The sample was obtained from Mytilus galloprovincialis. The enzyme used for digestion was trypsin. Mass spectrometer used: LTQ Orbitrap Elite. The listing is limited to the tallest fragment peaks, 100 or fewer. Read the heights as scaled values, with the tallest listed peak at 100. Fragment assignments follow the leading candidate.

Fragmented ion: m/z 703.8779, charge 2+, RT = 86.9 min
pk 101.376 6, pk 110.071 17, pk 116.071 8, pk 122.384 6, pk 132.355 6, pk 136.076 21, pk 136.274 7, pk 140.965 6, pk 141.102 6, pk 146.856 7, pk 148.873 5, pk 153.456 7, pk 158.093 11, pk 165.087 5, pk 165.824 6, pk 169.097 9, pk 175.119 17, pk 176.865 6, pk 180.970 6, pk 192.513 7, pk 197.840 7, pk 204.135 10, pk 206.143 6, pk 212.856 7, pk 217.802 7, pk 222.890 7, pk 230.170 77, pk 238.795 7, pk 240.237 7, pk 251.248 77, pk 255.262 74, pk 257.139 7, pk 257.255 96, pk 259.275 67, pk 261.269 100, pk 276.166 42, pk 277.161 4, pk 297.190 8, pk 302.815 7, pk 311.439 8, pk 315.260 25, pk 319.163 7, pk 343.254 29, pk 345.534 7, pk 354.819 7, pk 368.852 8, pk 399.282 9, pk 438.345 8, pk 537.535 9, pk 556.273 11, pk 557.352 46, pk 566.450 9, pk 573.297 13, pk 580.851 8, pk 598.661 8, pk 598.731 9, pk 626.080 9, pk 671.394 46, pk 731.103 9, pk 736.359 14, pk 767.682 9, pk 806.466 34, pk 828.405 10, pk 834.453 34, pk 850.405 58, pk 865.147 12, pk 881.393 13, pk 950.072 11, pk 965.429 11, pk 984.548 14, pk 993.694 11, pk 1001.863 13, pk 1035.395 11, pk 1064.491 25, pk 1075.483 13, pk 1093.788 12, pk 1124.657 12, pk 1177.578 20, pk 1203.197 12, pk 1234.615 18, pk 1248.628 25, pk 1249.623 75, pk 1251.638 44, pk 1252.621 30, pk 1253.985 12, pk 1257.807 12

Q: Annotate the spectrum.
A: imm. Y = 136.076, y1-NH3 = 158.093, y1 = 175.119, whole tag = 230.170, y2 = 276.166, a1 = 315.260, b1 = 343.254, y5-NH3 = 556.273, b3 = 557.352, y5 = 573.297, b4 = 671.394, y6 = 736.359, b5 = 834.453, y7 = 850.405, y8 = 965.429, b7-H2O = 984.548, y9 = 1064.491

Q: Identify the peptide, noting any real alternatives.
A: [TMT6plex]-IVDNYPAETR, 99%

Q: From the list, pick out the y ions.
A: y1, y2, y5, y6, y7, y8 and y9.